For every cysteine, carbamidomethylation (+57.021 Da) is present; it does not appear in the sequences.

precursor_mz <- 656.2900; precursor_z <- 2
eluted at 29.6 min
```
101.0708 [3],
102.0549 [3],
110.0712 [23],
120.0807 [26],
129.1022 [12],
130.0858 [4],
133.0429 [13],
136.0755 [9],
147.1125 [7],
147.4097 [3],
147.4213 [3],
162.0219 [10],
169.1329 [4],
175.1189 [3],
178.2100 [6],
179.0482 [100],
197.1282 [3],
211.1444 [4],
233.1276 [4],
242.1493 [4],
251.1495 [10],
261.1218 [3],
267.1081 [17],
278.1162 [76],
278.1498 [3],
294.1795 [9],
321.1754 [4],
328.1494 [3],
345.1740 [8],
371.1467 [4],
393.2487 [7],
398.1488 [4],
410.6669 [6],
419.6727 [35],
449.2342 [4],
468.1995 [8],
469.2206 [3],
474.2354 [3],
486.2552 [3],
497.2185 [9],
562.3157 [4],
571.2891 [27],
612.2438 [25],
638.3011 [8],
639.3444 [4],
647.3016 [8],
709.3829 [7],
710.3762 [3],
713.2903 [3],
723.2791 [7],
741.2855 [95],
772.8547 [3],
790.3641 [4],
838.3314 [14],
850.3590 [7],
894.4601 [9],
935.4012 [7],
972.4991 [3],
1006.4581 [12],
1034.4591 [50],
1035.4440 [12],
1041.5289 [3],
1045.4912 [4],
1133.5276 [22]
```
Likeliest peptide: HEMVDEPPVVC
ID confidence: 0.99
PTMs: only the fixed ones
Chemical formula: C55H86N14O19S2
Calculated mass: 1310.5635 Da
Mass error: +1.5 ppm
Explained intensity: 73%
Backbone bonds with an ion: 9 of 10
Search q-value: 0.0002
Neutral mass: 1310.565 Da
Termini: one end was not made by the enzyme
Order not shown by the fragments: H1-E2
Matched peaks:
```
101.0708 [3] "?",
102.0549 [3] "immonium E",
110.0712 [23] "immonium H",
120.0807 [26] "?",
129.1022 [12] "?",
130.0858 [4] "?",
133.0429 [13] "immonium C(cam)",
136.0755 [9] "?",
147.1125 [7] "?",
147.4097 [3] "?",
147.4213 [3] "?",
162.0219 [10] "?",
169.1329 [4] "int(PV-CO)",
175.1189 [3] "?",
178.2100 [6] "?",
179.0482 [100] "y1",
197.1282 [3] "int(PV)",
211.1444 [4] "?",
233.1276 [4] "?",
242.1493 [4] "?",
251.1495 [10] "?",
261.1218 [3] "?",
267.1081 [17] "b2",
278.1162 [76] "y2",
278.1498 [3] "?",
294.1795 [9] "int(PPV)",
321.1754 [4] "?",
328.1494 [3] "?",
345.1740 [8] "?",
371.1467 [4] "b6^2",
393.2487 [7] "int(PPVV)",
398.1488 [4] "b3",
410.6669 [6] "b7-H2O^2",
419.6727 [35] "b7^2",
449.2342 [4] "?",
468.1995 [8] "b8^2",
469.2206 [3] "a4",
474.2354 [3] "y4",
486.2552 [3] "?",
497.2185 [9] "b4",
562.3157 [4] "?",
571.2891 [27] "y5",
612.2438 [25] "b5",
638.3011 [8] "?",
639.3444 [4] "?",
647.3016 [8] "?",
709.3829 [7] "?",
710.3762 [3] "?",
713.2903 [3] "a6",
723.2791 [7] "b6-H2O",
741.2855 [95] "b6",
772.8547 [3] "?",
790.3641 [4] "?",
838.3314 [14] "b7",
850.3590 [7] "?",
894.4601 [9] "?",
935.4012 [7] "?",
972.4991 [3] "?",
1006.4581 [12] "a9",
1034.4591 [50] "b9",
1035.4440 [12] "?",
1041.5289 [3] "?",
1045.4912 [4] "?",
1133.5276 [22] "b10"
```

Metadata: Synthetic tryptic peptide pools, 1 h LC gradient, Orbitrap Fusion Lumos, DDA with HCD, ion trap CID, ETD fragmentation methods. Recorded for this sample: run type: standard; material: synthetic tryptic peptide pool. MS2 fragmentation method: HCD. Sample: chemically synthesised peptides.